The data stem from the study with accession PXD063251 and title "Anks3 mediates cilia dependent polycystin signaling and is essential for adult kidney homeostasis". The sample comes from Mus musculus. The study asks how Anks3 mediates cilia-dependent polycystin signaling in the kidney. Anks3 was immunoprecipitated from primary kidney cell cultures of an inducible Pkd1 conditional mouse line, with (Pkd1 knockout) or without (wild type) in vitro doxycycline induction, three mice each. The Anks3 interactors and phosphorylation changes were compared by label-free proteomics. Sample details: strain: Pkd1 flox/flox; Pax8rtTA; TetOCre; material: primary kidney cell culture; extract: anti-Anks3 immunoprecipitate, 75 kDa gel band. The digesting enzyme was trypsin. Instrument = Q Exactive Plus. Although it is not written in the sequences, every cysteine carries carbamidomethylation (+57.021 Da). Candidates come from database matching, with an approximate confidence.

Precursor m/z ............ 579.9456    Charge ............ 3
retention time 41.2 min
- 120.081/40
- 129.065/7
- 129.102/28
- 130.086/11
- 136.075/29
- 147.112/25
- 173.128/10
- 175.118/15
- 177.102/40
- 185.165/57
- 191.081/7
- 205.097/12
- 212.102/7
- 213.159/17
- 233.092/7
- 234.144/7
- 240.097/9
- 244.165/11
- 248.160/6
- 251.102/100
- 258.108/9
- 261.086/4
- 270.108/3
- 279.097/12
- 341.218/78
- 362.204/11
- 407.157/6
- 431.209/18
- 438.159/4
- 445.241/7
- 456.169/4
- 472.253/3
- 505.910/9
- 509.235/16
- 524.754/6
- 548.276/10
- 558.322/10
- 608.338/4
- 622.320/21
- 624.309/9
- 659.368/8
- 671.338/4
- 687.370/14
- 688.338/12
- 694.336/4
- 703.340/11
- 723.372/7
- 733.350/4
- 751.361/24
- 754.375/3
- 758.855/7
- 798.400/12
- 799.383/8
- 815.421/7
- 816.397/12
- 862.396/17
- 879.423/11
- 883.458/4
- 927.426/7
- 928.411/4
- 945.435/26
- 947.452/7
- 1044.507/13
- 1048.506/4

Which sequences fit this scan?
GFQGTAQTSHGALM[Oxidation]TSK (confidence 0.99)

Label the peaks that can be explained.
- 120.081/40 immonium F
- 129.065/7 none
- 129.102/28 y1-H2O
- 130.086/11 y1-NH3
- 136.075/29 none
- 147.112/25 y1
- 173.128/10 none
- 175.118/15 none
- 177.102/40 a2
- 185.165/57 none
- 191.081/7 none
- 205.097/12 b2
- 212.102/7 none
- 213.159/17 none
- 233.092/7 none
- 234.144/7 y2
- 240.097/9 none
- 244.165/11 none
- 248.160/6 none
- 251.102/100 none
- 258.108/9 none
- 261.086/4 none
- 270.108/3 none
- 279.097/12 none
- 341.218/78 none
- 362.204/11 none
- 407.157/6 none
- 431.209/18 none
- 438.159/4 none
- 445.241/7 none
- 456.169/4 none
- 472.253/3 none
- 505.910/9 none
- 509.235/16 none
- 524.754/6 y10^2
- 548.276/10 none
- 558.322/10 none
- 608.338/4 none
- 622.320/21 none
- 624.309/9 y12^2
- 659.368/8 y7-CH4SO
- 671.338/4 y14-CH4SO^2
- 687.370/14 none
- 688.338/12 none
- 694.336/4 y14-H2O^2
- 703.340/11 y14^2
- 723.372/7 y7
- 733.350/4 none
- 751.361/24 none
- 754.375/3 none
- 758.855/7 y15-NH3^2
- 798.400/12 none
- 799.383/8 none
- 815.421/7 none
- 816.397/12 none
- 862.396/17 none
- 879.423/11 none
- 883.458/4 y9-CH4SO
- 927.426/7 none
- 928.411/4 none
- 945.435/26 none
- 947.452/7 y9
- 1044.507/13 none
- 1048.506/4 y10
Apparently also in the isolation window: DYQELM[Oxidation]NTK (2+, m/z 579.26): y2 248.160 | b2 279.097 | y3 362.204 | b3 407.157 | y4 509.235 | y5 622.320 | y6 751.361 | y7 879.423